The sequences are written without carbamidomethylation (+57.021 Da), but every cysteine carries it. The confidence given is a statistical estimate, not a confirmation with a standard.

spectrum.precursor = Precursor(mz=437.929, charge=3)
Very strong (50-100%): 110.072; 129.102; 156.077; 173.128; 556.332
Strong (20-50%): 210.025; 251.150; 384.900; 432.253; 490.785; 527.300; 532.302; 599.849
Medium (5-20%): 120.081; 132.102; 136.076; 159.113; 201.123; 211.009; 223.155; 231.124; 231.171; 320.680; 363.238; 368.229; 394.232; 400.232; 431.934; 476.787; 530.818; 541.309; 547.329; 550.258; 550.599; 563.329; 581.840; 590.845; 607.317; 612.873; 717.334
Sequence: SLTRETKKHVL
ID confidence: 99%
Also possible: none in contention
Calculated monoisotopic mass: 1310.7670 Da
Protein: Thy-1 membrane glycoprotein (THY1, P04216)
Location: 53-63
Residues the ladder does not order: T3-E5, T6-K8
Peak labels: imm. H (110.072), y1 (132.102), a2 (173.128), b2 (201.123), y2 (231.171), y6 2+ (363.238), y3 (368.229), p-NH3 3+ (432.253), b9-H2O 2+ (532.302), b9 2+ (541.309), y9-H2O 2+ (547.329), y9 2+ (556.332), b10-H2O 2+ (581.840), b10 2+ (590.845), y10 2+ (612.873)

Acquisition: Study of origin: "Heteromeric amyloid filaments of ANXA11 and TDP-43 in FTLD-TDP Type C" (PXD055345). Taxonomy: Homo sapiens. Recorded for this sample: material: prefrontal cortex, sarkosyl-insoluble filament extract; clinical group: FTLD-TDP type C; extract: sarkosyl-insoluble, chymotrypsin digest; fraction: 4. The peptides result from digestion with chymotrypsin. The instrument in this experiment was Q Exactive Plus; ions were fragmented by HCD.